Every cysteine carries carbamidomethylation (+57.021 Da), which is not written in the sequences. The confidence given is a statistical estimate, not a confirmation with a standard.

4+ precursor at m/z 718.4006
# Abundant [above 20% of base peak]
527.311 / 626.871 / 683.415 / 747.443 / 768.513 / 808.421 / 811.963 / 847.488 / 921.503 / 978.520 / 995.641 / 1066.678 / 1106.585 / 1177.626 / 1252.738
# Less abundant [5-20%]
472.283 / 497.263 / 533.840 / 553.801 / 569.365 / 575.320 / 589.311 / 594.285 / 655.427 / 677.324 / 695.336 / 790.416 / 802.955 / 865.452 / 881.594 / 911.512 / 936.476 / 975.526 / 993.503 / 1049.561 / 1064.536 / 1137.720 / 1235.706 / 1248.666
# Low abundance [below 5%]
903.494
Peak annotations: y10++ (533.840), b11++ (553.801), y11++ (569.365), b12++ (589.311), b5+ (594.285), y12++ (626.871), y6+ (655.427), b6-H2O+ (677.324), y13++ (683.415), b6+ (695.336), y15++ (747.443), y7+ (768.513), b7-H2O+ (790.416), y16-H2O++ (802.955), b7+ (808.421), y16++ (811.963), y17++ (847.488), y8+ (881.594), b8-H2O+ (903.494), y19++ (911.512), b8+ (921.503), y21++ (975.526), b9+ (978.520), y9+ (995.641), b10+ (1049.561), y10+ (1066.678), b11+ (1106.585), y11+ (1137.720), b12+ (1177.626), y12-NH3+ (1235.706), b13+ (1248.666), y12+ (1252.738)
First choice: IDEVHTLIGAGAAEGAIDAANILKPALAR
ID confidence: 99%
Runners-up: none
Modified residues: none | Elemental formula: C126H212N36O40 | Calculated monoisotopic mass: 2869.5662 Da | Mass error: +2.5 ppm | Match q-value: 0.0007 | Order not fixed by the main ion series: I1-H5, G15-A16, K24-R29

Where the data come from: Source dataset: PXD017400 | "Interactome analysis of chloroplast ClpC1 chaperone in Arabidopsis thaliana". Sample: Arabidopsis thaliana. The sample: material: rosette leaf, StrepTactin affinity eluate. Digestion was done with trypsin. Mass spectrometer used: Q Exactive.